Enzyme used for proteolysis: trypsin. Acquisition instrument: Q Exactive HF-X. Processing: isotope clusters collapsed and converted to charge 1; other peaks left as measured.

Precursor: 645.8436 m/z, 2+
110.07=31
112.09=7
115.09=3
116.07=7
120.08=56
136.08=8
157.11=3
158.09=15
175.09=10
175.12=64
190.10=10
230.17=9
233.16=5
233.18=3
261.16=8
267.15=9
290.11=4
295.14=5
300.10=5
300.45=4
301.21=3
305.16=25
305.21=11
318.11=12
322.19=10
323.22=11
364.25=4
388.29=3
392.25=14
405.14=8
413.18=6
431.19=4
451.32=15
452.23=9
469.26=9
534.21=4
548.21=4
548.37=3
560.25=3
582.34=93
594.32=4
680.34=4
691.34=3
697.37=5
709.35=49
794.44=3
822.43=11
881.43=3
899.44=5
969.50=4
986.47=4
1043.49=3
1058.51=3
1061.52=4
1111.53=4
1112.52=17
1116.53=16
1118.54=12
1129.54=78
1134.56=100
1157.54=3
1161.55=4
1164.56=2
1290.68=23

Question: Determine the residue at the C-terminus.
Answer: Arginine, symbol R.

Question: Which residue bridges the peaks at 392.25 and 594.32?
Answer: The match is tryptophan (W) with oxidation: gap 202.07, residue mass 202.07.

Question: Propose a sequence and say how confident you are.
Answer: [TMTpro]-SW[Oxidation]DIFFR
ID confidence: 90%

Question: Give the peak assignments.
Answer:
- 112.09: imm R-NH3
- 120.08: imm F
- 157.11: y1-H2O
- 158.09: y1-NH3
- 175.12: y1
- 267.15: FF-CO internal
- 290.11: W[Oxidation]D-CO internal
- 295.14: FF internal
- 305.16: y2-NH3
- 305.21: whole tag
- 318.11: W[Oxidation]D internal
- 322.19: y2
- 364.25: a1
- 392.25: b1
- 431.19: W[Oxidation]DI internal
- 452.23: y3-NH3
- 469.26: y3
- 582.34: y4
- 594.32: b2
- 680.34: y5-NH3
- 691.34: b3-H2O
- 697.37: y5
- 709.35: b3
- 794.44: a4
- 822.43: b4
- 881.43: y6-H2O
- 899.44: y6
- 969.50: b5
- 1290.68: precursor

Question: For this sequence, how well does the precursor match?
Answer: The theoretical m/z is 645.8437, which gives an error of -0.2 ppm.

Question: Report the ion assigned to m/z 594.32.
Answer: Assignment for m/z 594.32: b2, i.e. the first 2 residues (SW), charge 1+.